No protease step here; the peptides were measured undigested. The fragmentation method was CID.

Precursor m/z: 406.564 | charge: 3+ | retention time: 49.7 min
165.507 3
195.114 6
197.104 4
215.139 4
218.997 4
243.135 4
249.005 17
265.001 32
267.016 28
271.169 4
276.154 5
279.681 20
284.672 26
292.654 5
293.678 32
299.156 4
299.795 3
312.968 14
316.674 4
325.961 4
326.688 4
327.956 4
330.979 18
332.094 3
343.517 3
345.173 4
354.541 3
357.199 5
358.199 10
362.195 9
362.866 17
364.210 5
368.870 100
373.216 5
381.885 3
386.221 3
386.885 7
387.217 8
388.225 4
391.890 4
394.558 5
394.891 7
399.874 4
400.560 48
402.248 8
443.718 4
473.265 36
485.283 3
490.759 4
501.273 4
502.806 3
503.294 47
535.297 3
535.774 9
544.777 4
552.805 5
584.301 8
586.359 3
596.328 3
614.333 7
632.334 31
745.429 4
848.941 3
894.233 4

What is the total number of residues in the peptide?
10 residues long.

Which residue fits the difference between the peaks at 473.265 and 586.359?
Taking the difference yields 113.094, in agreement with leucine or isoleucine (L/I), residue mass 113.084.

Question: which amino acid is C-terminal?
L/I (leucine or isoleucine).

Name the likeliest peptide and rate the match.
GRMKIETNRL
Conf.: almost certain, 99%
Also possible: none close

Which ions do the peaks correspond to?
197.104 is b2-NH3, 215.139 is int(IE-CO), 243.135 is int(IE), 284.672 is b5-H2O++, 293.678 is b5++, 316.674 is y5++, 345.173 is b3, 358.199 is b6++, 364.210 is y6-H2O++, 373.216 is y6++, 400.560 is precursor-H2O+++, 402.248 is y3, 473.265 is b4, 485.283 is y4-H2O, 503.294 is y4, 586.359 is b5, 614.333 is y5-H2O, 632.334 is y5, 745.429 is y6

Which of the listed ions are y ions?
y3, y4, y5 and y6.

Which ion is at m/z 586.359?
m/z 586.359, ion b5, the first 5 residues (GRMKI), charge 1+.

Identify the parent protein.
Mitogen-activated protein kinase kinase kinase 5 (MAP3K5, Q99683), residues 1246 to 1255.